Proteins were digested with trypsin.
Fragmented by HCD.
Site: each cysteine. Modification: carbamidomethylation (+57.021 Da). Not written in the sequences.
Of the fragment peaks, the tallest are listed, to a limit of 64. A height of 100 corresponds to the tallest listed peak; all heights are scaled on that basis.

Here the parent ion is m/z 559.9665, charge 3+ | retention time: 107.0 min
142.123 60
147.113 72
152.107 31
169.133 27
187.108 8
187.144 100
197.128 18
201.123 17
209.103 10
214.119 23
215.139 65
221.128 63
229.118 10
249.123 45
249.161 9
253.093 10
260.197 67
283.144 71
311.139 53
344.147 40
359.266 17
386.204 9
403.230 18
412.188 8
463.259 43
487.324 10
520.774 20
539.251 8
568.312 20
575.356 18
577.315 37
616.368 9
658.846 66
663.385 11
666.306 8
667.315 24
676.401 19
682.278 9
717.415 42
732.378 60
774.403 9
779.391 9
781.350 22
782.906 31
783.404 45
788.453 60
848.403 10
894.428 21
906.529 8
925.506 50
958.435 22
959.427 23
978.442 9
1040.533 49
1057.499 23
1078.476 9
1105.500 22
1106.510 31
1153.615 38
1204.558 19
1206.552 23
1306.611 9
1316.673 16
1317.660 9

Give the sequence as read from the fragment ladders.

Precursor m/z = 559.9665, charge = 3+, neutral mass = 1676.878 Da.

For the y series, read from the C-terminus and start from water plus a proton (19.018):
y1 147.113: +128.095 = K
y2 260.197: +113.084 = L/I
y3 359.266: +99.069 = V
y4 487.324: +128.058 = Q
y5 616.368: +129.044 = E
y6 717.415: +101.047 = T
y7 788.453: +71.038 = A
y8 925.506: +137.053 = H
y9 1040.533: +115.027 = D
y10 1153.615: +113.082 = L/I
Gap between the last y ion and the whole peptide (MH+): 524.27 = a stretch of undetermined residues

Sequence with mass gaps: [gap 524.27]LDHATEQVLK. Each L may be isoleucine.

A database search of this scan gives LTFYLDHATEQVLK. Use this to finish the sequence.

524.27 Da is LTFY, whose residues add up to 524.263.
Calculated mass 1676.877 Da; observed 1676.878 Da.

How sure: high, 99%
Peak labels:
| m/z | ion |
|---|---|
| 187.14 | a2 |
| 147.11 | y1 |
| 283.14 | int FY-CO |
| 260.20 | y2 |
| 658.85 | y11++ |
| 215.14 | b2 |
| 221.13 | int TF-CO |
| 732.38 | y12++ |
| 788.45 | y7 |
| 311.14 | int FY |
| 925.51 | y8 |
| 1040.53 | y9 |
| 249.12 | int TF |
| 783.40 | y13++ isotope |
| 463.26 | y8++ |
| 717.42 | y6 |
| 1153.62 | y10 |
| 577.32 | y10++ |
| 782.91 | y13++ |
| 520.77 | y9++ |
| 568.31 | y10-H2O++ |
| 197.13 | b2-H2O |
| 201.12 | int LD-CO |
| 359.27 | y3 |
| 487.32 | y4 |
| 253.09 | int DH |
| 229.12 | int LD |
| 209.10 | int HA |
| 616.37 | y5 |
| 412.19 | int TFY |
| 539.25 | int FYLD |